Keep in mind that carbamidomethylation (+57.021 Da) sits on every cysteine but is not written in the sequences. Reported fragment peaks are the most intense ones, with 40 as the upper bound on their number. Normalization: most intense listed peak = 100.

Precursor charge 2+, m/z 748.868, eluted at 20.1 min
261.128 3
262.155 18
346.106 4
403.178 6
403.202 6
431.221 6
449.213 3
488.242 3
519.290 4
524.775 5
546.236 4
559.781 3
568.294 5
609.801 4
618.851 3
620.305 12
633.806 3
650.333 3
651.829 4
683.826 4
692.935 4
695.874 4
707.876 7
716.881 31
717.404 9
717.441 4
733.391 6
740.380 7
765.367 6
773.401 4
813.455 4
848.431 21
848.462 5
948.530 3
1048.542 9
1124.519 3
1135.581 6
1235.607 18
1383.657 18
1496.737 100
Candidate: IM(ox)TSTVDIKDDSR (0.99)
Molecular formula: C60H105N17O25S | Theoretical neutral mass: 1495.7188 Da | Share of listed intensity explained: 71% | Cleavages seen: 8 of 12 | Protein match: Alba DNA/RNA-binding protein (IRP5, Q9LP53) | Residues: 79-91 | Organism: Arabidopsis thaliana | Observed mass: 1495.721 Da | Stretches of unproven order: T5-V6, K9-D11, S12-R13
Assigned peaks: b2 = 261.128, y2 = 262.155, b4 = 449.213, y9++ = 524.775, y10-NH3++ = 559.781, y10++ = 568.294, y11-H2O++ = 609.801, y5 = 620.305, y12-NH3++ = 683.826, precursor-CH4SO++ = 716.881, y6 = 733.391, y7 = 848.431, y9 = 1048.542, y10 = 1135.581, b11 = 1235.607, y12 = 1383.657, precursor = 1496.737

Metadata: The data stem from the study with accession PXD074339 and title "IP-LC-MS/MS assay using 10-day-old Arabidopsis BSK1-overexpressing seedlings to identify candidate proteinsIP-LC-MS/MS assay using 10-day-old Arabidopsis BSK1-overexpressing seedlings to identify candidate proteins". Species: Arabidopsis thaliana. The sample: material: seedlings; time: 10 days; extract: anti-GFP immunoprecipitation. Peptides were generated by digestion with trypsin. How were the spectra acquired? On timsTOF Pro, using CID.